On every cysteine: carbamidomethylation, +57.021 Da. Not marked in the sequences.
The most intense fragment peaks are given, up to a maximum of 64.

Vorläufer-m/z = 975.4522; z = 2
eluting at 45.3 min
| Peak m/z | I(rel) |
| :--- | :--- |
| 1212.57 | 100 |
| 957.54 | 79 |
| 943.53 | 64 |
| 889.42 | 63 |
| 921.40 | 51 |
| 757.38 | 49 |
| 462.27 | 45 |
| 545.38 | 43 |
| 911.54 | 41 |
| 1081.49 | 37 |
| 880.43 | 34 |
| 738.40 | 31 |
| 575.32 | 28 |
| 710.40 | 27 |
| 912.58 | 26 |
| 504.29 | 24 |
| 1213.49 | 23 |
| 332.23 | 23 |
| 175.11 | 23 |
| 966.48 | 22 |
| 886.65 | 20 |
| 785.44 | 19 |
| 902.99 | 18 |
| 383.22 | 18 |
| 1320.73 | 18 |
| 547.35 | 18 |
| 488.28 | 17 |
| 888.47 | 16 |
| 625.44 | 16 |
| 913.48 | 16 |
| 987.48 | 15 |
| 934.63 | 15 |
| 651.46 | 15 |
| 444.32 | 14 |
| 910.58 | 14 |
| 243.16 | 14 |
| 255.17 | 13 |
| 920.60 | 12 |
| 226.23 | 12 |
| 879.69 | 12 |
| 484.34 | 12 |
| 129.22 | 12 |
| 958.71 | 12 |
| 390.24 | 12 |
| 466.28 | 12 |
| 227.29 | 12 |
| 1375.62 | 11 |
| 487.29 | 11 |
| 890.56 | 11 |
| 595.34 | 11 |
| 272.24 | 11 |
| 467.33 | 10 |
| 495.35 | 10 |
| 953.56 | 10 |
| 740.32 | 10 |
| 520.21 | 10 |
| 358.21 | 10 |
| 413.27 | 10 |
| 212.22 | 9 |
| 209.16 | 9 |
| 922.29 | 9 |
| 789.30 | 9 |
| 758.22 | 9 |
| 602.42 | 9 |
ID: DKW[Dioxidation]LYPQTEPDQQNR, 90%
Elemental formula: C84H124N24O30
Mass error: -0.9 ppm
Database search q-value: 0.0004
Precursor neutral mass: 1948.890 Da
Peak annotations: 175.11 = y1 | 545.38 = y4 | 757.38 = y6 | 987.48 = y8 | 1212.57 = y10 | 1375.62 = y11 | 462.27 = b3 | 575.32 = b4 | 738.40 = b5 | 888.47 = b14++ | 272.24 = y2-NH3 | 226.23 = b2-H2O | 547.35 = a4 | 710.40 = a5 | 966.48 = parent-H2O++ | 758.22 = y6 isotope | 1213.49 = y10 isotope

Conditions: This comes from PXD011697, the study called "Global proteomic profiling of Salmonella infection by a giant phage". Species: Salmonella phage SPN3US. Sample conditions: material: cells; medium: M9CA medium with glucose. Digestion was done with trypsin. Recorded on Orbitrap Fusion Lumos. MS2 resolution: low (0.5 m/z tolerance).